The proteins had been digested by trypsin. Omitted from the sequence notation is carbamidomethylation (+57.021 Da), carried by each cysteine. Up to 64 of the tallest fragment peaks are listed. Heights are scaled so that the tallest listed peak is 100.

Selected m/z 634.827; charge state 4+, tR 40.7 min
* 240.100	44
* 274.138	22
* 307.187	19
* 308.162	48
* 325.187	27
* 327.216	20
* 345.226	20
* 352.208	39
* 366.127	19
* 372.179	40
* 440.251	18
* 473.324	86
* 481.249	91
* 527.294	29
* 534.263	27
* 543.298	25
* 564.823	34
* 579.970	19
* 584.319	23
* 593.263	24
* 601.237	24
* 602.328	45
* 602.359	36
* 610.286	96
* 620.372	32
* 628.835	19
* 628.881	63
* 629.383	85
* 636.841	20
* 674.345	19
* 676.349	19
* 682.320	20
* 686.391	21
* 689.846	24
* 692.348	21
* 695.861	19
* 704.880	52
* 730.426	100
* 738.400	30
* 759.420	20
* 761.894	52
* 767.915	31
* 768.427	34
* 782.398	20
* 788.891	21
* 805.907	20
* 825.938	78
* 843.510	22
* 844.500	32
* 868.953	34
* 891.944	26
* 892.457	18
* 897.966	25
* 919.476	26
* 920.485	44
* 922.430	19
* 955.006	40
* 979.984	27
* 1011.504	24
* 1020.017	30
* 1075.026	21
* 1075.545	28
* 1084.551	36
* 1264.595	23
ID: QQIEEATSDYDREKLQERVAK
ID confidence: 99%
PTMs: none | Theoretical neutral mass: 2535.2565 Da | Cleavages seen: 10 of 20 | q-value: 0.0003 | Observed mass: 2535.279 Da | Order not fixed by the main ion series: Q1-E5, S8-D9, R12-K14, R18-K21
Identified fragments:
* 240.100	44 [b2-NH3]
* 274.138	22 [?]
* 307.187	19 [?]
* 308.162	48 [?]
* 325.187	27 [?]
* 327.216	20 [internal RVA]
* 345.226	20 [?]
* 352.208	39 [?]
* 366.127	19 [?]
* 372.179	40 [internal IEE]
* 440.251	18 [?]
* 473.324	86 [y4]
* 481.249	91 [b4-H2O]
* 527.294	29 [internal LQER]
* 534.263	27 [?]
* 543.298	25 [?]
* 564.823	34 [?]
* 579.970	19 [?]
* 584.319	23 [?]
* 593.263	24 [?]
* 601.237	24 [?]
* 602.328	45 [?]
* 602.359	36 [y5]
* 610.286	96 [b5-H2O]
* 620.372	32 [y10-NH3++]
* 628.835	19 [?]
* 628.881	63 [y10++]
* 629.383	85 [y10++ isotope]
* 636.841	20 [?]
* 674.345	19 [?]
* 676.349	19 [?]
* 682.320	20 [?]
* 686.391	21 [y11++]
* 689.846	24 [?]
* 692.348	21 [?]
* 695.861	19 [?]
* 704.880	52 [?]
* 730.426	100 [y6]
* 738.400	30 [?]
* 759.420	20 [y12-NH3++]
* 761.894	52 [?]
* 767.915	31 [y12++]
* 768.427	34 [?]
* 782.398	20 [?]
* 788.891	21 [?]
* 805.907	20 [?]
* 825.938	78 [?]
* 843.510	22 [y7]
* 844.500	32 [?]
* 868.953	34 [y14++]
* 891.944	26 [?]
* 892.457	18 [?]
* 897.966	25 [?]
* 919.476	26 [y15++]
* 920.485	44 [?]
* 922.430	19 [?]
* 955.006	40 [y16++]
* 979.984	27 [?]
* 1011.504	24 [?]
* 1020.017	30 [?]
* 1075.026	21 [y18-H2O++]
* 1075.545	28 [?]
* 1084.551	36 [?]
* 1264.595	23 [?]